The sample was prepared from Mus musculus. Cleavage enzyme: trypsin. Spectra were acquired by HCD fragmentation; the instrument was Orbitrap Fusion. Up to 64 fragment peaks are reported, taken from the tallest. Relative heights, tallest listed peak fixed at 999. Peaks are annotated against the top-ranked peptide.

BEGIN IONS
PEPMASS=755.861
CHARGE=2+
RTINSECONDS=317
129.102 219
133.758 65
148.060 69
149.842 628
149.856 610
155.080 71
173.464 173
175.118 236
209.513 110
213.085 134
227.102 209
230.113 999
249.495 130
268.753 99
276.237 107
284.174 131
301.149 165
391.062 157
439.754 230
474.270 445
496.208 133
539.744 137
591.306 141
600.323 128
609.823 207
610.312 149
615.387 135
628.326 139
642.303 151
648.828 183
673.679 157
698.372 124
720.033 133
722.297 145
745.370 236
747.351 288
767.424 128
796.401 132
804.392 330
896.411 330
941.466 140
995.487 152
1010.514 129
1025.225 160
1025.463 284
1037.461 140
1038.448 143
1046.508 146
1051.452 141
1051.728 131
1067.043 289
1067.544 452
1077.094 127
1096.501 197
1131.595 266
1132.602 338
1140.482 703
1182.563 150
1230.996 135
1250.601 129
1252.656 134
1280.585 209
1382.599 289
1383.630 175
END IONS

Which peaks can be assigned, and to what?
175.118,y1 +R
474.270,y4 +LGE
896.411,y8
1025.463,y9 +E
1140.482,y10 +D
1382.599,y11 +K[GG]
1037.461,b8
747.351,precursor-NH3^2

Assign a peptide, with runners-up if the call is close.
#1 KK[GG]DEGSYDLGER | 0.90
#2 K[GG]KDEGSYDLGER | 0.10
Localization is not certain.

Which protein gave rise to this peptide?
Syndecan-2 (Sdc2, P43407), residues 174 to 185.

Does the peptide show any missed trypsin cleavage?
The chain stayed uncut after K1, which makes 1.

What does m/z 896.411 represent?
m/z: 896.411 | Ion: y8 | Description: the last 8 residues (GSYDLGER), charge 1+

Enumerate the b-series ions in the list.
b8.